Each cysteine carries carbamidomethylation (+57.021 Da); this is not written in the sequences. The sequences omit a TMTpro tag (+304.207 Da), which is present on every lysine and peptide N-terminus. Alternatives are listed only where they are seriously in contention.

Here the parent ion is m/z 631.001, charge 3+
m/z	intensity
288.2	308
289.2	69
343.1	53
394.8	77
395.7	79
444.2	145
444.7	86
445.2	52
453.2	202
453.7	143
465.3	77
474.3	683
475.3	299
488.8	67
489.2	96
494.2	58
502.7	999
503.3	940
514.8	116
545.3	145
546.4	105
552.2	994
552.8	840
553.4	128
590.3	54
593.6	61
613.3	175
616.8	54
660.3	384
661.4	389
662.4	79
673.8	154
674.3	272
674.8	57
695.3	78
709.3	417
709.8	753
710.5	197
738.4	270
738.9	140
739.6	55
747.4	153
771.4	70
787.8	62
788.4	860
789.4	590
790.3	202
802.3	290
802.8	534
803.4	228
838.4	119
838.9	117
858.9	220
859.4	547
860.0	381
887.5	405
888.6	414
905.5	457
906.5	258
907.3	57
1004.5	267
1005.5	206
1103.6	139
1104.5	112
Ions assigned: 288.2 is y2; 474.3 is y3; 545.3 is y4; 660.3 is y5; 788.4 is y6; 394.8 is y6 2+; 887.5 is y7; 444.2 is y7 2+; 590.3 is b3; 661.4 is b4; 395.7 is b5 2+; 905.5 is b6; 453.2 is b6 2+; 1004.5 is b7; 502.7 is b7 2+; 1103.6 is b8; 552.2 is b8 2+; 616.8 is b9 2+; 674.3 is b10 2+; 709.8 is b11 2+; 802.8 is b12 2+; 859.4 is b13 2+; 771.4 is y6-NH3; 662.4 is b4 isotope; 906.5 is b6 isotope; 1005.5 is b7 isotope; 1104.5 is b8 isotope
Proposed peptide: VADAEDVVQDAWLR [almost certain, 99%]
Chemical formula: C77[13C]7H132N20[15N]2O27
Calculated monoisotopic mass: 1889.9808 Da
Explained intensity: 56%
Bonds covered: 11 of 13
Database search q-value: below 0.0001
Protein match: Putative ECF-sigma factor (KY5_0417c, A0A291Q1R2)
Residues: 49-62
Observed mass: 1889.981 Da
Order not shown by the fragments: V1-D3

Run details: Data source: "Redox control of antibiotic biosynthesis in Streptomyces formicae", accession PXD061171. The sample was sourced from Streptomyces formicae. Sample details: material: whole-cell biomass; medium: SFM agar; time: 5 days growth. Protease used: trypsin. The peptide ions were fragmented by CID; the mass spectrometer was Orbitrap Eclipse. Fragment masses are of low resolution, good to about 0.5 m/z.